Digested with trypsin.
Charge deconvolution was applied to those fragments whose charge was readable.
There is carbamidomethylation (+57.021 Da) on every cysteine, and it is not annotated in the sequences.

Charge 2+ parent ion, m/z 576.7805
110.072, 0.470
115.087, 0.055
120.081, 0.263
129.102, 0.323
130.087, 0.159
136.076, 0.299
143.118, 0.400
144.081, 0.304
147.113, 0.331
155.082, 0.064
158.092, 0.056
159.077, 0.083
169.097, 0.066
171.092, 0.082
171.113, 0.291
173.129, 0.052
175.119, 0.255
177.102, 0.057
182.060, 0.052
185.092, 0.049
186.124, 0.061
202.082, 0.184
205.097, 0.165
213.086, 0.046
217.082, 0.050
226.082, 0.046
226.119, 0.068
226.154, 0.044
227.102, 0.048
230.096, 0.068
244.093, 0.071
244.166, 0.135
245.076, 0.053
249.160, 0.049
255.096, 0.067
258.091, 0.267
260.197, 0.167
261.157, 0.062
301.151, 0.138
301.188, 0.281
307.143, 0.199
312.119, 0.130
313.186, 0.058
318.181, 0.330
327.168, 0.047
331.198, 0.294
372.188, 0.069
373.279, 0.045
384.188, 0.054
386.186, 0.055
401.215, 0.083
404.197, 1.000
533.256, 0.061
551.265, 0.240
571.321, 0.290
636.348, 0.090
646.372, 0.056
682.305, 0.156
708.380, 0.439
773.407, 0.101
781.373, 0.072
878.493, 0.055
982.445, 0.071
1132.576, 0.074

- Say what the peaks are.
  147.113 -> y1 | 307.143 -> y2 | 404.197 -> y3 | 551.265 -> y4 | 682.305 -> y5 | 781.373 -> y6 | 982.445 -> y8 | 171.113 -> b2 | 372.188 -> b4 | 129.102 -> y1-H2O | 130.087 -> y1-NH3 | 386.186 -> y3-H2O | 533.256 -> y4-H2O | 143.118 -> a2 | 301.151 -> internal SNV | 120.081 -> F immonium

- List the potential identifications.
  VASNVMFPCK, probability 0.99

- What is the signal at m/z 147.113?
  That peak, m/z 147.113, is y1: the last residue (K), charge 1+.

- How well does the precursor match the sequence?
  theoretical_mz=576.7806; error=-0.3 ppm.

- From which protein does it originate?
  E3 ubiquitin-protein ligase (LOC118266921, A0A2H1VVT7, Spodoptera frugiperda), residues 89 to 98; number of other genes with the same peptide: 1.